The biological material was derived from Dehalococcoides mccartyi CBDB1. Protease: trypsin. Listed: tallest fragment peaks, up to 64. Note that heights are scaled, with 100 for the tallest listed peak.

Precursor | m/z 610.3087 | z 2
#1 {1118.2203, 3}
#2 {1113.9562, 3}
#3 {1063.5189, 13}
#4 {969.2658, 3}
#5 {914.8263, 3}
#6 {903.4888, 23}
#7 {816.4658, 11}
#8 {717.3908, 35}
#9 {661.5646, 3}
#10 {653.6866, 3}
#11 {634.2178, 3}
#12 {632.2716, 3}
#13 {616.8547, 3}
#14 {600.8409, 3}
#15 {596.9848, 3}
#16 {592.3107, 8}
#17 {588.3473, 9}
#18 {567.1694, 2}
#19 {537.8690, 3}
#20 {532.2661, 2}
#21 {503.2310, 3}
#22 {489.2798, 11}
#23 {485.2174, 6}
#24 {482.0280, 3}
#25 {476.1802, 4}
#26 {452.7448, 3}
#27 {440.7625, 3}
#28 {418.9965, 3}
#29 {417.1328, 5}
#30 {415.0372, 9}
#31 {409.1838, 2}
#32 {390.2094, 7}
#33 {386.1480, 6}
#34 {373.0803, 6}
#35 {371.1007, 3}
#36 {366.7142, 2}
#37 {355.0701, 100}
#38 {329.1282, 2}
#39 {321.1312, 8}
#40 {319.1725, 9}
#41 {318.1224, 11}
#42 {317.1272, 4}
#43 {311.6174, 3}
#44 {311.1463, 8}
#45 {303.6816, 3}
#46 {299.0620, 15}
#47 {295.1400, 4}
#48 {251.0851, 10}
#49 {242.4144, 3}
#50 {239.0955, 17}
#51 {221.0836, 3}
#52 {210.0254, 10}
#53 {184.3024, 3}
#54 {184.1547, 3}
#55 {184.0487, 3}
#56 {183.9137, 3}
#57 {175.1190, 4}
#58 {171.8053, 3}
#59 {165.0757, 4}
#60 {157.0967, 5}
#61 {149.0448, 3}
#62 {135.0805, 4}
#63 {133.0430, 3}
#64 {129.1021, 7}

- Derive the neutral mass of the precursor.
  1218.603 Da, found by subtracting 1.00728 from the m/z and multiplying the difference by 2.

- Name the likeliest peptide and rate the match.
  - [Carbamyl]-IC[Carbamidomethyl]SVEVVAGSR - 85%

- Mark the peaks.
  129.1021 = a1; 133.0430 = immonium C(cam); 157.0967 = b1; 175.1190 = y1; 317.1272 = b2; 319.1725 = y3; 386.1480 = b3-H2O; 390.2094 = y4; 476.1802 = int C[Carbamidomethyl]SVE; 485.2174 = b4-H2O; 489.2798 = y5; 503.2310 = b4; 532.2661 = y10(2+); 588.3473 = y6; 632.2716 = b5; 717.3908 = y7; 816.4658 = y8; 903.4888 = y9; 1063.5189 = y10

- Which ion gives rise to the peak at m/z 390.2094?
  Peak m/z 390.2094 -> y4: the last 4 residues (AGSR), charge 1+.

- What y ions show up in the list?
  y1, y3, y4, y5, y6, y7, y8, y9 and y10.

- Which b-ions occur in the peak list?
  b1, b2, b4 and b5.

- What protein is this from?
  Hydrogenase subunit HymC (cbdbA848, A0A916KMH7), residues 49 to 59.